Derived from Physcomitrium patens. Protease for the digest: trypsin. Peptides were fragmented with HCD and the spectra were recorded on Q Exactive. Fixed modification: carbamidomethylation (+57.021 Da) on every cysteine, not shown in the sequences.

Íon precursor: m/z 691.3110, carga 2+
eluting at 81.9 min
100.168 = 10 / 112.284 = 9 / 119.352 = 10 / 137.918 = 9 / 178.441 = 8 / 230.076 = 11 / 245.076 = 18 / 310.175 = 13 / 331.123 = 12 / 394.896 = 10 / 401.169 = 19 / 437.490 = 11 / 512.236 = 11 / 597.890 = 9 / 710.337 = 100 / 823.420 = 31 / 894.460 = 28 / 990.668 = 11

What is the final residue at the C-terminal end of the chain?
Lysine, symbol K.

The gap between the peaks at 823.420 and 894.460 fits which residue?
That is a gap of 71.040, so it matches alanine (A) (residue mass 71.037).

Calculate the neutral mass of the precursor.
1380.607 Da, i.e. (m/z − 1.00728) × 2.

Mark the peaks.
b3 at 230.076; internal DE at 245.076; y2 at 310.175; internal PTSD at 401.169; y4 at 512.236; y6 at 710.337; y7 at 823.420; y8 at 894.460

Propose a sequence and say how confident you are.
GGDEEALPTSDYK - 99%

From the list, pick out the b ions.
b3.

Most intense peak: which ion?
It is y6 at m/z 710.337: the last 6 residues (PTSDYK), charge 1+.

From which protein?
Maltose excess protein 1-like, chloroplastic (LOC112283555, A0A2K1KG93), residues 97 to 109.